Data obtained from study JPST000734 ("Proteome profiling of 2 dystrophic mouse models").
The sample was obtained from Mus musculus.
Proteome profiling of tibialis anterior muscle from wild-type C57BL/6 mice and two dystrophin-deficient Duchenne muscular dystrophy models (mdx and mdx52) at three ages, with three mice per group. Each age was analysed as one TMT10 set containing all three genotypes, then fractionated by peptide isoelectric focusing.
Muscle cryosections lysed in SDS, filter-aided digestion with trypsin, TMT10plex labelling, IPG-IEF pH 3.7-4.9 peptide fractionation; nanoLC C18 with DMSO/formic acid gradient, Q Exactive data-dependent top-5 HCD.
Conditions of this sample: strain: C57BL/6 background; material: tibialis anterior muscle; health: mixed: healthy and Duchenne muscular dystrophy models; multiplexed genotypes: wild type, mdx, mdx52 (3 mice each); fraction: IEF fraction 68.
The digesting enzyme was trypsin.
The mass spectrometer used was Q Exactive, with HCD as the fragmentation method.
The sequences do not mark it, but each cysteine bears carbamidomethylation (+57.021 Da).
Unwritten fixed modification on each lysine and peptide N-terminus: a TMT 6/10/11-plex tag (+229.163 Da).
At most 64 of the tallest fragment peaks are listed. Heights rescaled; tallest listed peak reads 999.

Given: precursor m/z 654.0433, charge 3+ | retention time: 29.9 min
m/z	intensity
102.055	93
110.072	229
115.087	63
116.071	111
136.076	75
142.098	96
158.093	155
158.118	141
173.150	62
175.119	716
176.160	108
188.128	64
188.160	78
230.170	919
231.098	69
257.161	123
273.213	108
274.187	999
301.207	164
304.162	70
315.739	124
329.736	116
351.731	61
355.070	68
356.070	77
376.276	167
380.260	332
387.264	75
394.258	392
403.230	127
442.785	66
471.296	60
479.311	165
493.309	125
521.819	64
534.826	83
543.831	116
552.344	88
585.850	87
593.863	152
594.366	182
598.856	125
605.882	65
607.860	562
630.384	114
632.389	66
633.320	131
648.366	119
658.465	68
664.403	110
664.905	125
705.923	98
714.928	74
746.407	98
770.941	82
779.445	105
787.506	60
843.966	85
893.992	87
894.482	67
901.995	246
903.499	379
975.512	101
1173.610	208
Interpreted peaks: 102.06 [Imm-E] | 158.09 [y1-NH3] | 175.12 [y1] | 230.17 [cleaved tag] | 231.10 [internal-TE] | 257.16 [y2-NH3] | 273.21 [a1] | 274.19 [y2] | 301.21 [b1] | 329.74 [b2++] | 394.26 [b3++] | 403.23 [y3] | 442.79 [b4++] | 493.31 [b5++] | 534.83 [b6-H2O++] | 543.83 [b6++] | 598.86 [b7-H2O++] | 607.86 [b7++] | 633.32 [y5] | 648.37 [precursor-NH3+++] | 658.47 [b2] | 664.40 [b8++] | 664.91 [b8++ iso1] | 705.92 [b9-H2O++] | 714.93 [b9++] | 746.41 [y6] | 770.94 [b10-NH3++] | 779.45 [b10++] | 787.51 [b3] | 843.97 [b11++] | 975.51 [y8] | 1173.61 [y10]
Best hit: AKEPTTQITEEVR
Confidence in the match: high, 99%
Modified residues: only the fixed ones; Elemental formula: C79[13C]8H148N20[15N]2O28; Precursor mass error: +1.9 ppm; Backbone bonds with an ion: 12 of 12; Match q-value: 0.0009; Measured neutral mass: 1959.108 Da; Order not shown by the fragments: none